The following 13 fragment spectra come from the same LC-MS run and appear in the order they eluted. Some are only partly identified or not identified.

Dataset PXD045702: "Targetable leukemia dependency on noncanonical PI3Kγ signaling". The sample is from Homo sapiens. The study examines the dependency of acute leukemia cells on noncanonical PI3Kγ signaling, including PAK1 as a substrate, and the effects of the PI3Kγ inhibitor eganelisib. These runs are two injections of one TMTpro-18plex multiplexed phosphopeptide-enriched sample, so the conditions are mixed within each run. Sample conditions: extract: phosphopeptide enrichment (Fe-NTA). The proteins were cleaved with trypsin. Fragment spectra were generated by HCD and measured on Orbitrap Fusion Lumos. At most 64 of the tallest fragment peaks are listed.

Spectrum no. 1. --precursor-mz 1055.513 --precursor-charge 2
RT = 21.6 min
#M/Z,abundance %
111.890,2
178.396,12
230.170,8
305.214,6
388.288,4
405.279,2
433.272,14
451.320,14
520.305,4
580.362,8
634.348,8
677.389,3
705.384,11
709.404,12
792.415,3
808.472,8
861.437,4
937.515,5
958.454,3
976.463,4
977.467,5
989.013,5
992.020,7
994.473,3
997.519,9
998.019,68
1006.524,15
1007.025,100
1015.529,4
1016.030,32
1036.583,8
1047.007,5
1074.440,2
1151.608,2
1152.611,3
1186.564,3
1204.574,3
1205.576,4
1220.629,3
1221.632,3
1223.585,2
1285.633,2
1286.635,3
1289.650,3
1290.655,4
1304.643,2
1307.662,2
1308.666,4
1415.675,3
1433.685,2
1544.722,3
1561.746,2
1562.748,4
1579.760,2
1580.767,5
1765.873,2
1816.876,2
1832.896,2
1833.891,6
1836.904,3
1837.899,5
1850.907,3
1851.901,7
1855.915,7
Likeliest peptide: [TMTpro]-QSNASS[Phospho]DVEVEEK[TMTpro] (95%)
Formula: C72[13C]14H143N18[15N]4O36P; Calculated mass: 2109.0124 Da; Stretches of unproven order: none
Fragment assignments: 305.21 tag ion | 405.28 a1 | 433.27 b1 | 451.32 y1 | 520.31 b2 | 580.36 y2 | 634.35 b3 | 677.39 a4 | 705.38 b4 | 709.40 y3 | 792.42 b5 | 808.47 y4 | 861.44 b6-H3PO4 | 937.52 y5 | 976.46 b7-H3PO4 | 977.47 b7-H3PO4+i | 1006.52 parent-H3PO4^2 | 1036.58 y6 | 1047.01 parent-NH3^2 | 1074.44 b7 | 1151.61 y7 | 1152.61 y7+i | 1204.57 b9-H3PO4 | 1205.58 b9-H3PO4+i | 1220.63 y8-H3PO4 | 1221.63 y8-H3PO4+i | 1307.66 y9-H3PO4

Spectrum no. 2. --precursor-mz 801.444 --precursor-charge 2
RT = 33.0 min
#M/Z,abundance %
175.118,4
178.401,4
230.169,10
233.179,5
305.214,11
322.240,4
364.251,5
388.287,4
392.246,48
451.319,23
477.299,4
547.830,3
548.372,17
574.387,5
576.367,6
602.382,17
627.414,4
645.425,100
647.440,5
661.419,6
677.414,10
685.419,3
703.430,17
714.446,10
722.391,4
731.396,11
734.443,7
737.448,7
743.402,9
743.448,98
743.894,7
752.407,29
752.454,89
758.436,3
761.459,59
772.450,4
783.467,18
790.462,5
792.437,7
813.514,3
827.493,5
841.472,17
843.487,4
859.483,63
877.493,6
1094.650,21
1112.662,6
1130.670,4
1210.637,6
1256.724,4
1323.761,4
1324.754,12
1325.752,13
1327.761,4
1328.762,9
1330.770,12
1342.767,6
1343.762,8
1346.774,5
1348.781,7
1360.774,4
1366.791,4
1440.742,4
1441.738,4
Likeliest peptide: [TMTpro]-SPITSS[Phospho]PPK[TMTpro] (99%)
Formula: C56[13C]14H119N12[15N]4O23P; Calculated mass: 1600.8723 Da; Stretches of unproven order: P2-I3
Fragment assignments: 305.21 tag ion | 364.25 a1 | 392.25 b1 | 451.32 y1 | 548.37 y2 | 574.39 a3 | 602.38 b3 | 627.41 y3-H2O | 645.43 y3 | 685.42 b4-H2O | 703.43 b4 | 714.45 y4-H3PO4 | 752.45 parent-H3PO4^2 | 772.45 b5-H2O | 790.46 b5 | 792.44 parent-H2O^2 | 859.48 b6-H3PO4 | 1112.66 y8-H3PO4 | 1210.64 y8

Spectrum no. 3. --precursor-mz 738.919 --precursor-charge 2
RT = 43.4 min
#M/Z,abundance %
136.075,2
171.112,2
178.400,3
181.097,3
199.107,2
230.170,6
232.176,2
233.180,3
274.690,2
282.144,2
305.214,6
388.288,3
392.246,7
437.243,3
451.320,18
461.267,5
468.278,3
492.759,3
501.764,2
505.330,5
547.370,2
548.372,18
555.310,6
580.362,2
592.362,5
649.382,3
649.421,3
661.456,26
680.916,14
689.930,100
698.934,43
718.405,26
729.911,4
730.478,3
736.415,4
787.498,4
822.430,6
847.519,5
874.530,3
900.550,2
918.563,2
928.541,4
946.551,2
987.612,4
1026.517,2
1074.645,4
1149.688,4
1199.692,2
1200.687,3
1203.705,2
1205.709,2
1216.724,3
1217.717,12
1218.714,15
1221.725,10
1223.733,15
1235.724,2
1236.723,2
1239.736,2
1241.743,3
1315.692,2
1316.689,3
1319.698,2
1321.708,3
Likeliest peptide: [TMTpro]-SLSGS[Phospho]PLK[TMTpro] (99%)
Formula: C50[13C]14H112N11[15N]4O21P; Calculated mass: 1475.8246 Da; Stretches of unproven order: P6-L7
Fragment assignments: 305.21 tag ion | 392.25 b1 | 451.32 y1 | 505.33 b2 | 592.36 b3 | 649.38 b4 | 661.46 y3 | 689.93 parent-H3PO4^2 | 718.41 b5-H3PO4 | 729.91 parent-H2O^2 | 730.48 y4-H3PO4 | 787.50 y5-H3PO4 | 874.53 y6-H3PO4 | 928.54 b7-H3PO4 | 987.61 y7-H3PO4 | 1026.52 b7

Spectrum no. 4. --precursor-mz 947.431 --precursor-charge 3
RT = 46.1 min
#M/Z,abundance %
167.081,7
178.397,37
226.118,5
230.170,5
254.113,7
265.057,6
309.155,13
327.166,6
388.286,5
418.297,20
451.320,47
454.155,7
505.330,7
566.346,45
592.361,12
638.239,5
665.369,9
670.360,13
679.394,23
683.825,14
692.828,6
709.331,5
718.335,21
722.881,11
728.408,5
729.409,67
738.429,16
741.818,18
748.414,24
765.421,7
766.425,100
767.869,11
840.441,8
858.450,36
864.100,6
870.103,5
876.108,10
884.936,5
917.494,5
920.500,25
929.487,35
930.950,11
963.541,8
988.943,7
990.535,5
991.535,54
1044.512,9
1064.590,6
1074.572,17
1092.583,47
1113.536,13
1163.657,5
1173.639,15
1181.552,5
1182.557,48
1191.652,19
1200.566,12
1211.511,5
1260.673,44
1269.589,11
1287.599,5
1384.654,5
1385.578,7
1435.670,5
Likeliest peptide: [TMTpro]-LSSSSPGATVS[Phospho]PSSS[Phospho]DAEYDK[TMTpro] (95%)
Formula: C101[13C]14H186N24[15N]4O50P2; Calculated mass: 2839.2699 Da; Stretches of unproven order: P6-G7
Fragment assignments: 226.12 int. PGA | 265.06 int. S[Phospho]P | 327.17 int. PGAT | 418.30 b1 | 451.32 y1 | 505.33 b2 | 566.35 y2 | 592.36 b3 | 679.39 b4 | 692.83 y10-H3PO4^2 | 729.41 y3 | 738.43 a5 | 741.82 y10^2 | 748.41 b5-H2O | 766.43 b5 | 840.44 y4-H2O | 858.45 y4 | 920.50 b7 | 929.49 y5 | 963.54 a8 | 988.94 y16-H3PO4^2 | 991.54 b8 | 1044.51 y6 | 1064.59 a9 | 1074.57 b9-H2O | 1092.58 b9 | 1113.54 y7-H3PO4 | 1163.66 a10 | 1173.64 b10-H2O | 1191.65 b10 | 1200.57 y8-H3PO4 | 1211.51 y7 | 1260.67 b11-H3PO4 | 1287.60 y9-H3PO4 | 1384.65 y10-H3PO4 | 1385.58 y9

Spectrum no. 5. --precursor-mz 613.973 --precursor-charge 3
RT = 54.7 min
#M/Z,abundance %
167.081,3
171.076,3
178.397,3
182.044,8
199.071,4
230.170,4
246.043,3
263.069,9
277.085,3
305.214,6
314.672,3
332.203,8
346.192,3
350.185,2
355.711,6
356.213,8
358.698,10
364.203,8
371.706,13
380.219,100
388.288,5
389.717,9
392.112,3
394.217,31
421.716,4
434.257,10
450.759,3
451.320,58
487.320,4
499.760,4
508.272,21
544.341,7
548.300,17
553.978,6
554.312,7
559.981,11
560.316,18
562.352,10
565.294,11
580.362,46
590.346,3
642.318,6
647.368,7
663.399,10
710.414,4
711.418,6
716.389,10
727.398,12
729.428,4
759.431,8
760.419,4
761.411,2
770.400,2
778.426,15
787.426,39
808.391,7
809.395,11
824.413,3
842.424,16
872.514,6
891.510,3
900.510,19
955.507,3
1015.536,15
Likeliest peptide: [TMTpro]-ENVS[Phospho]ALDM[Oxidation]EK[TMTpro] (99%)
Formula: C62[13C]14H129N14[15N]4O29PS; Calculated mass: 1838.8982 Da; Stretches of unproven order: S4-A5
Fragment assignments: 305.21 tag ion | 332.20 y3-CH4SO^2 | 364.20 y3^2 | 389.72 y4-CH4SO^2 | 392.11 int. DM[Oxidation]E | 421.72 y4^2 | 434.26 b1 | 451.32 y1 | 548.30 b2 | 562.35 y2-H2O | 580.36 y2 | 647.37 b3 | 663.40 y3-CH4SO | 716.39 b4-H3PO4 | 727.40 y3 | 778.43 y4-CH4SO | 787.43 b5-H3PO4 | 824.41 y4-H2O | 842.42 y4 | 891.51 y5-CH4SO | 900.51 b6-H3PO4 | 955.51 y5 | 1015.54 b7-H3PO4

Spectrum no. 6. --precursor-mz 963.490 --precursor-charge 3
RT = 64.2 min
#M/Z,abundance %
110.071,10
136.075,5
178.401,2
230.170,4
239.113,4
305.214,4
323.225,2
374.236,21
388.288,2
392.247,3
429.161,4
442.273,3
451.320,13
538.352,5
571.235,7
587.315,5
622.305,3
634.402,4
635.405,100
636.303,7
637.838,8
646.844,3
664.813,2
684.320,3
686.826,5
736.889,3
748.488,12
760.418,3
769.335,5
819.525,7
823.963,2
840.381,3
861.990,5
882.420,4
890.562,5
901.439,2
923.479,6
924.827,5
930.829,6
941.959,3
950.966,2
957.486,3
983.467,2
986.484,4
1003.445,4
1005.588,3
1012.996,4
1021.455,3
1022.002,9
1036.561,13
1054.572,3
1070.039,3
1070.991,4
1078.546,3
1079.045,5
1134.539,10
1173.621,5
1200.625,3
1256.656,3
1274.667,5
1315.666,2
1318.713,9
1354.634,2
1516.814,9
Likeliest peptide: [TMTpro]-S[Phospho]PSTTYLHTPTPSEDAAIPSK[TMTpro] (60%) or [TMTpro]-SPS[Phospho]TTYLHTPTPSEDAAIPSK[TMTpro] (30%) or [TMTpro]-SPST[Phospho]TYLHTPTPSEDAAIPSK[TMTpro] (5%)
Fragment assignments, assuming the first: 110.07 immonium H | 136.08 immonium Y | 239.11 int. HT | 305.21 tag ion | 429.16 int. PSED | 451.32 y1 | 538.35 y2 | 571.24 int. PSEDAA | 587.32 b8-H3PO4^2 | 635.41 y3 | 636.30 b8^2 | 637.84 b9-H3PO4^2 | 686.83 b9^2 | 736.89 b11-H3PO4^2 | 748.49 y4 | 760.42 b5-H3PO4 | 819.53 y5 | 840.38 b5-H2O | 890.56 y6 | 923.48 b6-H3PO4 | 930.83 parent-H3PO4^3 | 950.97 b15-H3PO4^2 | 957.49 parent-H2O^3 | 986.48 b16-H3PO4^2 | 1003.45 b6-H2O | 1005.59 y7 | 1021.46 b6 | 1022.00 b17-H3PO4^2 | 1036.56 b7-H3PO4 | 1070.99 b17^2 | 1078.55 b18-H3PO4^2 | 1079.05 b18-H3PO4^2+i | 1134.54 b7 | 1173.62 b8-H3PO4 | 1200.63 y20-NH3^2 | 1274.67 b9-H3PO4 | 1318.71 y10 | 1354.63 b9-H2O | 1516.81 y12

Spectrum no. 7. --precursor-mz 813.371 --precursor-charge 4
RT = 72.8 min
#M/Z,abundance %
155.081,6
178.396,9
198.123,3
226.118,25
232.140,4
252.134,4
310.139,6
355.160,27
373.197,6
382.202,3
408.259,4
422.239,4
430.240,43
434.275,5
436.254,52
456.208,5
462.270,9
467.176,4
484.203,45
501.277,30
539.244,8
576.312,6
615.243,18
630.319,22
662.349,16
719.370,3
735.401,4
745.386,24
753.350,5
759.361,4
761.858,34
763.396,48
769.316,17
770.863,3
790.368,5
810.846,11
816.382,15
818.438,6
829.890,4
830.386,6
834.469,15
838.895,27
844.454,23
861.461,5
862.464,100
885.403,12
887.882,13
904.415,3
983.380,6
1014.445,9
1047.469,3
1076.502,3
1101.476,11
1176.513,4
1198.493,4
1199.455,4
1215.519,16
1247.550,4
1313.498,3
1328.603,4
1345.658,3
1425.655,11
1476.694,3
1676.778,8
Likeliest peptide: [TMTpro]-MPETVPQEEMPGPPLNSES[Phospho]GEEAPTGR (99%)
Formula: C127[13C]7H214N33[15N]2O52PS2; Calculated mass: 3249.4532 Da; Stretches of unproven order: P2-E3, P6-E9, P11-G12, P13-L15, S17-E18, P24-T25, G26-R27
Fragment assignments: 155.08 int. PG | 198.12 int. PQ-CO | 226.12 int. PQ | 232.14 y2 | 252.13 int. PGP | 355.16 int. PQE | 408.26 a1 | 422.24 int. PPLN | 430.24 y4 | 436.25 b1 | 462.27 int. PGPPL | 484.20 int. PQEE | 501.28 y5 | 576.31 int. PGPPLN | 615.24 int. PQEEM | 630.32 y6 | 662.35 b3 | 735.40 a4 | 745.39 b4-H2O | 759.36 y7 | 761.86 y15-H3PO4^2 | 763.40 b4 | 790.37 y16-H3PO4^2 | 810.85 y15^2 | 816.38 y8 | 834.47 a5 | 838.90 y17-H3PO4^2 | 844.45 b5-H2O | 862.46 b5 | 885.40 y9-H3PO4 | 887.88 y17^2 | 904.42 y18-H3PO4^2 | 983.38 y9 | 1014.45 y10-H3PO4 | 1101.48 y11-H3PO4 | 1199.46 y11 | 1215.52 y12-H3PO4 | 1313.50 y12 | 1328.60 y13-H3PO4 | 1345.66 b9 | 1425.66 y14-H3PO4 | 1476.69 b10 | 1676.78 y17-H3PO4

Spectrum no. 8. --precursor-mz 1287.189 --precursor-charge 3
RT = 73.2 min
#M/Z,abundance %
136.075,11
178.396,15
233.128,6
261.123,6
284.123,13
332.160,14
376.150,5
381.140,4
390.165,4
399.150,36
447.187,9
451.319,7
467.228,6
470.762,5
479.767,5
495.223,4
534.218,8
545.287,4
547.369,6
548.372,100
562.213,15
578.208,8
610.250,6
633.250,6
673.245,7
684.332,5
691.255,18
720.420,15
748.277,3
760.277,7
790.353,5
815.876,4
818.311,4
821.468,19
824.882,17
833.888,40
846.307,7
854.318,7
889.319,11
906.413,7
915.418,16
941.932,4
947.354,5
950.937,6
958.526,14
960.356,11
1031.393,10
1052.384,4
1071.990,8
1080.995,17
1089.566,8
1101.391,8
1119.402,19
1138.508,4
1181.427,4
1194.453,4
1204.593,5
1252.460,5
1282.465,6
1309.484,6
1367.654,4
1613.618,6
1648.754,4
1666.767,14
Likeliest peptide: [Acetyl]-SYPADDYES[Phospho]EAAYDPYAYPSDYDMHTGDPK[TMTpro] (95%)
Formula: C162[13C]7H229N34[15N]2O64PS; Calculated mass: 3858.5405 Da; Stretches of unproven order: S1-P3, A4-D6, E8-Y13, P15-Y16, P19-D21, G27-D28
Fragment assignments: 136.08 immonium Y | 233.13 int. YP-CO | 261.12 int. YP | 284.12 int. PAD | 332.16 int. YPA | 376.15 int. YDP | 390.17 b3 | 399.15 int. PADD | 447.19 int. YPAD | 451.32 y1 | 470.76 y6-H2O^2 | 479.77 y6^2 | 495.22 int. PYAY | 545.29 y7^2 | 548.37 y2 | 562.21 int. PADDY | 578.21 int. PSDYD | 673.25 b6-H2O | 684.33 y9^2 | 691.26 b6 | 720.42 y4 | 821.47 y5 | 824.88 y12-H2O^2 | 833.89 y12^2 | 854.32 b7 | 906.41 y13-H2O^2 | 915.42 y13^2 | 941.93 y14-H2O^2 | 950.94 y14^2 | 958.53 y6 | 1052.38 b9-H3PO4 | 1071.99 y16-H2O^2 | 1081.00 y16^2 | 1089.57 y7 | 1138.51 y17^2 | 1181.43 b10-H3PO4 | 1204.59 y8 | 1252.46 b11-H3PO4 | 1367.65 y9 | 1648.75 y12-H2O | 1666.77 y12

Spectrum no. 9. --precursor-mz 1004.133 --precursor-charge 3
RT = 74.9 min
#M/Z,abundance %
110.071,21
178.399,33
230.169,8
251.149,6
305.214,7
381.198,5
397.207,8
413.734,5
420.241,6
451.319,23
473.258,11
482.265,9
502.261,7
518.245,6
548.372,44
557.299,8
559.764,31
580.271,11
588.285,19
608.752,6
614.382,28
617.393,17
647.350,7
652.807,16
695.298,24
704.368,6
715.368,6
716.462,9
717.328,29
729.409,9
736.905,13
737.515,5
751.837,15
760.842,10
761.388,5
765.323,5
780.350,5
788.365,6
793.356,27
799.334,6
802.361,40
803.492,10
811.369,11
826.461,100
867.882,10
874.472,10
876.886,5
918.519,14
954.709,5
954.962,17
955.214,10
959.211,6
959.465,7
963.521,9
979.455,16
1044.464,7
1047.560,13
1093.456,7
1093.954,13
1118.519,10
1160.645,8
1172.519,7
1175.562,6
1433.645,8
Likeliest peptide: [TMTpro]-DHFGLEGDEESTMLEDSVS[Phospho]PK[TMTpro] (99%)
Formula: C113[13C]14H199N26[15N]4O49PS; Calculated mass: 3009.3812 Da; Stretches of unproven order: G7-D8, L14-V18
Fragment assignments: 110.07 immonium H | 305.21 tag ion | 381.20 b4^2 | 420.24 b1 | 451.32 y1 | 502.26 b6^2 | 548.37 y2 | 557.30 b2 | 588.29 b8^2 | 617.39 y3-H3PO4 | 652.81 b9^2 | 704.37 b3 | 715.37 y3 | 716.46 y4-H3PO4 | 717.33 b10^2 | 751.84 b11-H2O^2 | 760.84 b11^2 | 761.39 b4 | 802.36 b12-H2O^2 | 803.49 y5-H3PO4 | 811.37 b12^2 | 867.88 b13-H2O^2 | 874.47 b5 | 876.89 b13^2 | 918.52 y6-H3PO4 | 1047.56 y7-H3PO4 | 1160.65 y8-H3PO4 | 1175.56 b8 | 1433.65 b10

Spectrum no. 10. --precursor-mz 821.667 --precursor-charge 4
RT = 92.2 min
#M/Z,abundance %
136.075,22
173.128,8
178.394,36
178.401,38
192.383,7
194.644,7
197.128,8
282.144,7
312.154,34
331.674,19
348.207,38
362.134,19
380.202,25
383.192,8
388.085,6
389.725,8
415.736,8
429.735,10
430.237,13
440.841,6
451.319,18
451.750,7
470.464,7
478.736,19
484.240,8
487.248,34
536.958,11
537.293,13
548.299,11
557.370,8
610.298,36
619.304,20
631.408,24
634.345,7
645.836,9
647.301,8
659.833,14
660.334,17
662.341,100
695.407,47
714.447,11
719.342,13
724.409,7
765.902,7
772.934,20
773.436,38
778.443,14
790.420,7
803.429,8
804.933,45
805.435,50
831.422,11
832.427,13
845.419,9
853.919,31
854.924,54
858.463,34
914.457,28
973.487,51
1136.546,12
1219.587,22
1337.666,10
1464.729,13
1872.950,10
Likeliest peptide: [TMTpro]-NENPVDYTVQIPPSTTYAIT[Phospho]PM[Oxidation]K[TMTpro] (85%)
Formula: C131[13C]14H230N29[15N]4O48PS; Calculated mass: 3282.6380 Da; Stretches of unproven order: N1-E2, P4-V5, T8-Q10, P12-T20, P21-M22
Fragment assignments: 136.08 immonium Y | 282.14 int. PPS | 312.15 int. PVD | 348.21 y3^2 | 383.19 int. PPST | 389.73 y4-H3PO4^2 | 451.32 y1 | 484.24 int. PPSTT | 548.30 b2 | 631.41 y3-CH4SO | 634.35 a3 | 647.30 int. PPSTTY | 662.34 b3 | 695.41 y3 | 778.44 y4-H3PO4 | 804.93 y12-H3PO4^2 | 805.44 y12-H3PO4^2+i | 853.92 y12^2 | 858.46 b5 | 973.49 b6 | 1136.55 b7 | 1219.59 b8-H2O | 1464.73 b10

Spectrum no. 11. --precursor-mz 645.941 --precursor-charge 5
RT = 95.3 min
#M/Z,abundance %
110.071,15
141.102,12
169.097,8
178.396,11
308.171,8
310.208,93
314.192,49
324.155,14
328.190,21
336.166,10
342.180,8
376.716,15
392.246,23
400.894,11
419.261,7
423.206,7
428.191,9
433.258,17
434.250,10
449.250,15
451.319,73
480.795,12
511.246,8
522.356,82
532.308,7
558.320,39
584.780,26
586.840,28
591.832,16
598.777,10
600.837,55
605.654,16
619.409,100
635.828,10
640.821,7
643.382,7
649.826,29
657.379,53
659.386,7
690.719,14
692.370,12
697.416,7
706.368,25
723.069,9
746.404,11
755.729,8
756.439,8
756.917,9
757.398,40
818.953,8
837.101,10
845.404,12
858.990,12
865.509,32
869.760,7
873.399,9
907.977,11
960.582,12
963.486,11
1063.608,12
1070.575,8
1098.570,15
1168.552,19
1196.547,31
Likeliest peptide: [TMTpro]-SPS[Phospho]PPLPTHIPPEPPRT[Phospho]PPFPAK[TMTpro] (98%)
Formula: C132[13C]14H229N31[15N]4O42P2; Calculated mass: 3224.6686 Da; Stretches of unproven order: P2-L6, P7-H9, P11-E13, P14-T17, P18-F20
Fragment assignments: 110.07 immonium H | 141.10 int. PA-CO | 169.10 int. PA | 310.21 y3^2 | 324.16 int. PPE | 336.17 int. PTH | 342.18 int. PPF | 392.25 b1 | 449.25 int. LPTH | 451.32 y1 | 480.80 y6^2 | 522.36 y2 | 558.32 b3-H3PO4 | 600.84 b9-H3PO4^2 | 605.65 y13^3 | 619.41 y3 | 640.82 b9-H2O^2 | 649.83 b9^2 | 657.38 b10-H3PO4^2 | 659.39 int. PLPTHI | 697.42 y10-H3PO4^2 | 706.37 b10^2 | 746.40 y10^2 | 818.95 b13-H3PO4^2 | 858.99 y13-H3PO4^2 | 865.51 b6-H3PO4 | 869.76 b20^3 | 907.98 y13^2 | 960.58 y6 | 963.49 b6 | 1063.61 b8-H3PO4

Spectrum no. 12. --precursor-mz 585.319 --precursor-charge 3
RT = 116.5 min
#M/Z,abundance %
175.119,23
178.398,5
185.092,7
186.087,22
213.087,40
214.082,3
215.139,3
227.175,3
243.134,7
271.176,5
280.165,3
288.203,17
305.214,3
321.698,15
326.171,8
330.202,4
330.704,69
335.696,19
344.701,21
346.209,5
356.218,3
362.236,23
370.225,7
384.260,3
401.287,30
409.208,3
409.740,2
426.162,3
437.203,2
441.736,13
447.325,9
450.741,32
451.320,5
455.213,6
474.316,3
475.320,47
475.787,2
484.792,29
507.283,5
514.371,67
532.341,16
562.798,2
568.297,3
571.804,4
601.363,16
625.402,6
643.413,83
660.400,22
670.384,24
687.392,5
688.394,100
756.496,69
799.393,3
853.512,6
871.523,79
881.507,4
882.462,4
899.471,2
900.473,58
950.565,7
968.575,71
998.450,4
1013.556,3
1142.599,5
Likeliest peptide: [TMTpro]-GLGSS[Phospho]PDLELLLR (70%) or [TMTpro]-GLGS[Phospho]SPDLELLLR (30%)
Fragment assignments, assuming the first: 175.12 y1 | 185.09 int. PD-CO | 213.09 int. PD | 215.14 int. LE-CO | 227.18 int. LL | 243.13 int. LE | 271.18 y2-NH3 | 288.20 y2 | 305.21 tag ion | 326.17 int. PDL | 356.22 int. LEL | 362.24 b1 | 384.26 y3-NH3 | 401.29 y3 | 447.33 a2 | 455.21 int. PDLE | 475.32 b2 | 475.79 y8-H2O^2 | 484.79 y8^2 | 514.37 y4 | 532.34 b3 | 568.30 int. PDLEL | 601.36 b4-H2O | 625.40 y5-H2O | 643.41 y5 | 688.39 b5-H3PO4 | 756.50 y6 | 853.51 y7-H2O | 871.52 y7 | 900.47 b7-H3PO4 | 950.57 y8-H2O | 968.58 y8 | 998.45 b7 | 1013.56 b8-H3PO4 | 1142.60 b9-H3PO4

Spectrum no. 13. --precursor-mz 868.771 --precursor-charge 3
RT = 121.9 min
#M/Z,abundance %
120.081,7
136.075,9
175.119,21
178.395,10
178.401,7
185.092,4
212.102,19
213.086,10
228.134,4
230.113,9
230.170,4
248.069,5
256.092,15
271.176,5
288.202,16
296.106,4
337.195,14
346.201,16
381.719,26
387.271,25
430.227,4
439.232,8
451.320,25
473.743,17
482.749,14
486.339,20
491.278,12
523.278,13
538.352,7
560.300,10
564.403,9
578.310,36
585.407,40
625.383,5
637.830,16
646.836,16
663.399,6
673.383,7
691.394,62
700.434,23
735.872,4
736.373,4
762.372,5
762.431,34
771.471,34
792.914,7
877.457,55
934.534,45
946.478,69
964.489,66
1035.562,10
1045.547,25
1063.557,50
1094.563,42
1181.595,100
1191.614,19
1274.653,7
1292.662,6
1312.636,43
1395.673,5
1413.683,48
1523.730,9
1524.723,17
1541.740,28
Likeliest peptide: [TMTpro]-GESLADSVQTMSC[Carbamidomethyl]YADVVVLR (99%)
Formula: C104[13C]7H183N27[15N]2O38S2; Calculated mass: 2603.2896 Da; Stretches of unproven order: G1-E2
Fragment assignments: 136.08 immonium Y | 175.12 y1 | 212.10 int. QT-H2O | 228.13 int. VQ | 230.11 int. QT | 248.07 int. SC[Carbamidomethyl] | 271.18 y2-NH3 | 288.20 y2 | 387.27 y3 | 486.34 y4 | 491.28 b2 | 560.30 b3-H2O | 578.31 b3 | 585.41 y5 | 663.40 a4 | 673.38 b4-H2O | 691.39 b4 | 700.43 y6 | 762.37 y13-H2O^2 | 762.43 b5 | 771.47 y7 | 877.46 b6 | 934.53 y8 | 946.48 b7-H2O | 964.49 b7 | 1035.56 a8 | 1045.55 b8-H2O | 1063.56 b8 | 1094.56 y9 | 1181.60 y10 | 1191.61 b9 | 1274.65 b10-H2O | 1292.66 b10 | 1312.64 y11 | 1395.67 y12-H2O | 1413.68 y12 | 1523.73 y13-H2O | 1524.72 y13-NH3 | 1541.74 y13